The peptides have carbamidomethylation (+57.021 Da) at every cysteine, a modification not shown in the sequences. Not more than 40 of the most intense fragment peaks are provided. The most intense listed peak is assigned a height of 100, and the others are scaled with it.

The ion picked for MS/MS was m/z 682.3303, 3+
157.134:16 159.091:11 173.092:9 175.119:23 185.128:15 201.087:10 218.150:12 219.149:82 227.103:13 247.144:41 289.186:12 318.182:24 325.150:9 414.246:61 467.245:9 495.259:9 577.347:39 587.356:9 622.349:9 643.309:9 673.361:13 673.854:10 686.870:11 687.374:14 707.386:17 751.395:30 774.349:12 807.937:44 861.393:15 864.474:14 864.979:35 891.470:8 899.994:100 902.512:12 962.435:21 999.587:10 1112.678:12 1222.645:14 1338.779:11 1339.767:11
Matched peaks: y1+ = 175.12; y4+ = 414.25; y6+ = 643.31; y7+ = 774.35; y8+ = 861.39; y9+ = 962.44; b2+ = 201.09; b4-H2O+ = 325.15; b6-H2O+ = 495.26; a2+ = 173.09; imm(W) = 159.09
What it could be:
- EAAALGWAEALTSMNDPAAR (probable, 90%)
Theoretical neutral mass: 2043.9684 Da
Precursor error: +0.3 ppm
Bond coverage: 7 of 19
Protein's organism: Cupriavidus metallidurans

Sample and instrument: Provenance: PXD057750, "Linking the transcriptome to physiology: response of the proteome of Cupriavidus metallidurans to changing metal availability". The sample analysed here came from Cupriavidus metallidurans CH34. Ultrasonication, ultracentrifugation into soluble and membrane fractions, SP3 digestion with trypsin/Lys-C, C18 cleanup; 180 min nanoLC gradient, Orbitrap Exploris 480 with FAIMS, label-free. Experimental condition: medium: Tris-buffered mineral salt medium with sodium gluconate. Protein digestion was performed with trypsin. Acquisition: HCD on Orbitrap Exploris 480.